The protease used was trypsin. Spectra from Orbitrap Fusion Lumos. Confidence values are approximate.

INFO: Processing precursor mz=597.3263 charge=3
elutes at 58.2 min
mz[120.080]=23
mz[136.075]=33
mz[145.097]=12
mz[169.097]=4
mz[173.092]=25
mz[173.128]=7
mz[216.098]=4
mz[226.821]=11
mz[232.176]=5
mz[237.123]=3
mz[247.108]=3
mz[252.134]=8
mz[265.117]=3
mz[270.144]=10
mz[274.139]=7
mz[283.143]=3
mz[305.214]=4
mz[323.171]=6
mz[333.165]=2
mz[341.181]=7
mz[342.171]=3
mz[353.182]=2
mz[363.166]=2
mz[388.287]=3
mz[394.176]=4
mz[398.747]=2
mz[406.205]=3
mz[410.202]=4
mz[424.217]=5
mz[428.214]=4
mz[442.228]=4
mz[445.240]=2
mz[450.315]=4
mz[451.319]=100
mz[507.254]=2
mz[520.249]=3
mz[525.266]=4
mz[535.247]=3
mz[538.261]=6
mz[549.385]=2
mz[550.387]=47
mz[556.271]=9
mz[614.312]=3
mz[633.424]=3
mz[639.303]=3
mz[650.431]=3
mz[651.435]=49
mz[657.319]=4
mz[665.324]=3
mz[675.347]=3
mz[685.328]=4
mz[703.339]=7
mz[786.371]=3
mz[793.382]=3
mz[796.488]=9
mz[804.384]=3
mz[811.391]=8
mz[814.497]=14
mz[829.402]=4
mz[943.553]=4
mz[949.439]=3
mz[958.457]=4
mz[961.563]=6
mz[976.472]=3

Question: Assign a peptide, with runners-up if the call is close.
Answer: TATPATASQFYTVK(+304.21)
Est. probability: 0.99

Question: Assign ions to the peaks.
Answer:
- immonium F, 120.080
- immonium Y, 136.075
- a(2), 145.097
- int PA, 169.097
- b(2), 173.092
- int SQ, 216.098
- int YT-28, 237.123
- int YT-18, 247.108
- int ATP-18, 252.134
- int YT, 265.117
- int ATP, 270.144
- b(3), 274.139
- cleaved tag, 305.214
- int ATPA, 341.181
- b(4)-18, 353.182
- int SQF, 363.166
- y(4)-18^2+, 398.747
- b(5)-18, 424.217
- int PATAS, 428.214
- b(5), 442.228
- y(1), 451.319
- b(6)-18, 525.266
- y(2), 550.387
- int PATASQ, 556.271
- b(7), 614.312
- y(3)-18, 633.424
- y(3), 651.435
- y(4)-18, 796.488
- b(9)-18, 811.391
- y(4), 814.497
- b(9), 829.402
- y(5)-18, 943.553
- b(10)-18, 958.457
- y(5), 961.563
- b(10), 976.472

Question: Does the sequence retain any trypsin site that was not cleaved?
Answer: None.